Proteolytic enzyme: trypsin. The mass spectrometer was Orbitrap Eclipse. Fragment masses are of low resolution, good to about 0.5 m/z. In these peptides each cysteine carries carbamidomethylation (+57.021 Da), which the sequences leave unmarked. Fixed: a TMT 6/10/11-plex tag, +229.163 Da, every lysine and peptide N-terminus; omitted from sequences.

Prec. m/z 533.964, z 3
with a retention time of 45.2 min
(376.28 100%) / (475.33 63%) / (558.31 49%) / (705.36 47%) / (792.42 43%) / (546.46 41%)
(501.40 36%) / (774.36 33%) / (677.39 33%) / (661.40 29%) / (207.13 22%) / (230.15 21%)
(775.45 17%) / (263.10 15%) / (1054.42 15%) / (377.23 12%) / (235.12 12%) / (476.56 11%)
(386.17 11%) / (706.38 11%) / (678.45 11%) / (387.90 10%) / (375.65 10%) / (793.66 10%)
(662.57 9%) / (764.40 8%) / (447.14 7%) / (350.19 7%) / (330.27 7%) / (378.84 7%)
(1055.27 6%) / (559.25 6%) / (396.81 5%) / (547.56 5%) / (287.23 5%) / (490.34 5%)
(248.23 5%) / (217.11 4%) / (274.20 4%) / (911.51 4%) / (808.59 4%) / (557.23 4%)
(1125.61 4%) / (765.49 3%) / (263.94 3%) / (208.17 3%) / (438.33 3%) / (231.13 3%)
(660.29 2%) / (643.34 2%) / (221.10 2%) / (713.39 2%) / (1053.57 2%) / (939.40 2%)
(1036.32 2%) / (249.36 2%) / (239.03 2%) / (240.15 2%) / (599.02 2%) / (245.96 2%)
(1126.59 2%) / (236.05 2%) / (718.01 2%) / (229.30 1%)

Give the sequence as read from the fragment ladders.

For precursor m/z 533.964 and charge 3+: neutral mass 1598.870 Da.

The y ions, taken from the C-terminus, build up from water plus a proton (19.018):
y1 376.28: +357.26 = K(+229.16)
y2 475.33: +99.05 = V
y3 546.46: +71.13 = A
y4 661.40: +114.94 = D
y5 808.59: +147.19 = F
Difference between MH+ and the last y ion: 791.29 = residues not identified by this step

b ions, from the N-terminus, starting at a proton (1.007):
b1 287.23: +286.22 = G with the terminal +229.16
b2 386.17: +98.94 = V
b3 501.40: +115.23 = D
b4 558.31: +56.91 = G
b5 705.36: +147.05 = F
b6 792.42: +87.06 = S
b7 939.40: +146.98 = F
b8 1054.42: +115.02 = D
b9 1125.61: +71.19 = A
Between the last b ion and the whole peptide (MH+ - H2O): 456.26 = tentatively K(+229.16) + V, order unknown

Sequence matched: GVDGFSFDAVK (theoretical mass 1598.871 Da).

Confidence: 99%
Fragment matches:
- y1, 376.28
- y2, 475.33
- y3, 546.46
- y4, 661.40
- y5, 808.59
- b1, 287.23
- b2, 386.17
- b3, 501.40
- b4, 558.31
- b5, 705.36
- b6, 792.42
- b6++, 396.81
- b7, 939.40
- b8, 1054.42
- b9, 1125.61
- y4-H2O, 643.34
- b6-H2O, 774.36
- b6-H2O++, 387.90
- a6, 764.40
- y1 iso1, 377.23
- y3 iso1, 547.56
- b4 iso1, 559.25
- y4 iso1, 662.57
- b5 iso1, 706.38
- b6-H2O iso1, 775.45
- b8 iso1, 1055.27
- b9 iso1, 1126.59